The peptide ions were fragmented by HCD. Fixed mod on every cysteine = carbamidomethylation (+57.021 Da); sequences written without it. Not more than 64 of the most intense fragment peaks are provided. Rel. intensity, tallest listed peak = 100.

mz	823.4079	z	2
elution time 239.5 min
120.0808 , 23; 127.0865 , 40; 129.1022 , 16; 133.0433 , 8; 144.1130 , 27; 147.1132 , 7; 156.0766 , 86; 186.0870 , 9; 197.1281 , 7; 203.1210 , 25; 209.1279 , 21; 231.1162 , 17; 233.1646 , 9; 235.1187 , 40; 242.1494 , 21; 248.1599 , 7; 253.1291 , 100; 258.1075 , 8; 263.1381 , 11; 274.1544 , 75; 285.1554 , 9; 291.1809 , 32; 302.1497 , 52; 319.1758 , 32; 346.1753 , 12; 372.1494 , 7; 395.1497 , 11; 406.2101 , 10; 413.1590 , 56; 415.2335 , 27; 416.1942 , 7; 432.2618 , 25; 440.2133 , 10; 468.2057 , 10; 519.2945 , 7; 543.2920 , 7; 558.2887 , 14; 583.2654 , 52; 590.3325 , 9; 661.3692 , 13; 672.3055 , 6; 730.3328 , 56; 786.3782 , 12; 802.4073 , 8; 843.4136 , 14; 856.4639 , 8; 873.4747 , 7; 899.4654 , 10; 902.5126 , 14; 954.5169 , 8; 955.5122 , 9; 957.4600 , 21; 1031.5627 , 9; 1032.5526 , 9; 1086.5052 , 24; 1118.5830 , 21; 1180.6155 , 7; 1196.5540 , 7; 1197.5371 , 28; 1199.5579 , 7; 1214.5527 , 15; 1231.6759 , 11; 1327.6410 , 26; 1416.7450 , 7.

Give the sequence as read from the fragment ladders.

The precursor sits at m/z 823.4079 with charge 2+, so the neutral mass is 1644.801 Da.

Start at 19.018 (water plus a proton) and follow the y series from the C-terminus:
y1 156.0766: +137.0588 = H
y2 253.1291: +97.0525 = P
y3 413.1590: +160.0299 = C(+57.02)
y5 583.2654: +170.1064 = possibly A + V, or G + L/I (order not shown)
y6 730.3328: +147.0674 = F
y7 843.4136: +113.0808 = L/I
y8 957.4600: +114.0464 = N
y9 1086.5052: +129.0452 = E
y10 1214.5527: +128.0475 = Q
y11 1327.6410: +113.0883 = L/I
Final y -> MH+: 318.17 = an unassigned stretch

b ladder as read from the N-terminus, with a proton (1.007) as the base:
b? 319.1758: +318.1685 = an unassigned stretch
b? 432.2618: +113.0860 = L/I

What the steps support is (318.1685 Da)LQENLF(170.1064 Da)CPH; they leave the rest open. Read L as L or I.

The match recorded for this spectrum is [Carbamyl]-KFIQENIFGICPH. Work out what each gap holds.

318.1685 = [Carbamyl]-KF (calculated 318.169)
170.1064 = GI (calculated 170.106)
Peptide mass: 1644.808 Da (calculated).

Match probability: 90%
Peak annotations:
immonium F: 120.0808
immonium C(cam): 133.0433
a1: 144.1130
y1: 156.0766
y2-H2O: 235.1187
internal-IQ: 242.1494
y2: 253.1291
internal-QE: 258.1075
a2: 291.1809
b2-NH3: 302.1497
b2: 319.1758
internal-QEN: 372.1494
y3-H2O: 395.1497
y3: 413.1590
b3-NH3: 415.2335
b3: 432.2618
b4-NH3: 543.2920
y5: 583.2654
y6: 730.3328
b6-NH3: 786.3782
y7: 843.4136
b7-NH3: 899.4654
y8: 957.4600
y9: 1086.5052
y10-H2O: 1196.5540
y10-NH3: 1197.5371
y10: 1214.5527
y11: 1327.6410